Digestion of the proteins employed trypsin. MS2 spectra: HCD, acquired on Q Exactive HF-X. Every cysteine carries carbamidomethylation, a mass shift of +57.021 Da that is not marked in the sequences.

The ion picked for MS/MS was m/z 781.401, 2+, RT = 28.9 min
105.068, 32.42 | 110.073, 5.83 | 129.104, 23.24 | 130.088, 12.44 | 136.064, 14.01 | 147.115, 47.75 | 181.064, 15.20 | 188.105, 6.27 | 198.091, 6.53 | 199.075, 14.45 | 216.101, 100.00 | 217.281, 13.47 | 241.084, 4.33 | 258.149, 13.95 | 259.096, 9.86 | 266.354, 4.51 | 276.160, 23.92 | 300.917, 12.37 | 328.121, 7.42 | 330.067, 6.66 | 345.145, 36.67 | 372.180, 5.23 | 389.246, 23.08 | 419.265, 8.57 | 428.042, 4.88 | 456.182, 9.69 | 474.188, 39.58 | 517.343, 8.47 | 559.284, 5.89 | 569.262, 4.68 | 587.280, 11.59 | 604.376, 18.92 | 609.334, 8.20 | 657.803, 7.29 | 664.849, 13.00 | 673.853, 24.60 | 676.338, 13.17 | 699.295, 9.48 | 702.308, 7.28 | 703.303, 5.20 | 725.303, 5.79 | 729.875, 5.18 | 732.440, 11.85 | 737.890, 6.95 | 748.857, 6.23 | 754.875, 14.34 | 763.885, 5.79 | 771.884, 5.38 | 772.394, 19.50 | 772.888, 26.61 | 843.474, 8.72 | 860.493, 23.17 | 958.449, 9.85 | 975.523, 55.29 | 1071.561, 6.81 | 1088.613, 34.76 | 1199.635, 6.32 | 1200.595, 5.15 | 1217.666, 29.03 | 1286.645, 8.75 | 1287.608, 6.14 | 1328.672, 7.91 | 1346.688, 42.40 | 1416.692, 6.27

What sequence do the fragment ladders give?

Precursor at m/z 781.401 and 2+, hence neutral mass 1560.787 Da.

The y-ion series, read from the C-terminus, with a start of 19.018 (water plus a proton):
y1 147.115: +128.097 = K
y2 276.160: +129.045 = E
y3 389.246: +113.086 = L/I
y4 517.343: +128.097 = K
y5 604.376: +87.033 = S
y6 732.440: +128.064 = Q
y7 860.493: +128.053 = Q
y8 975.523: +115.030 = D
y9 1088.613: +113.090 = L/I
y10 1217.666: +129.053 = E
Difference between MH+ and the last y ion: 344.13 = an open gap

Start at 1.007 (a proton) and follow the b series from the N-terminus:
b2 216.101: +215.094 = perhaps N + T, or Q + S (order unknown)
b3 345.145: +129.044 = E
b4 474.188: +129.043 = E
b6 702.308: +228.120 = perhaps D + L/I, or E + V (order unknown)
b? 1286.645: +584.337 = an open gap
Between the last b ion and the whole peptide (MH+ - H2O): 257.14 = perhaps E + K, or R + T (order unknown)

These steps get as far as (215.094 Da)EELDQQSKLEK, leaving the gaps open. Leu and Ile weigh the same, so both are written L.

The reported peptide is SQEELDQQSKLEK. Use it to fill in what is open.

215.094: SQ, 215.091 by calculation
Total: 1560.763 Da calculated, 1560.787 Da from the precursor.

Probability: 0.99
Annotated peaks: y1 at 147.115; y2 at 276.160; y3 at 389.246; y4 at 517.343; y5 at 604.376; y6 at 732.440; y7 at 860.493; y8 at 975.523; y9 at 1088.613; y10 at 1217.666; y10 2+ at 609.334; y11 at 1346.688; y11 2+ at 673.853; y12 2+ at 737.890; b2 at 216.101; b3 at 345.145; b4 at 474.188; b6 at 702.308; b10 2+ at 587.280; b11 at 1286.645; y1-H2O at 129.104; y1-NH3 at 130.088; y2-H2O at 258.149; y7-NH3 at 843.474; y10-H2O at 1199.635; y11-H2O at 1328.672; y11-H2O 2+ at 664.849; b2-H2O at 198.091; b2-NH3 at 199.075; b3-NH3 at 328.121; b4-H2O at 456.182; b5-H2O at 569.262; a2 at 188.105; precursor-H2O 2+ at 772.394; precursor-NH3 2+ at 772.888; int(EE-H2O) at 241.084; int(EE) at 259.096; int(EEL) at 372.180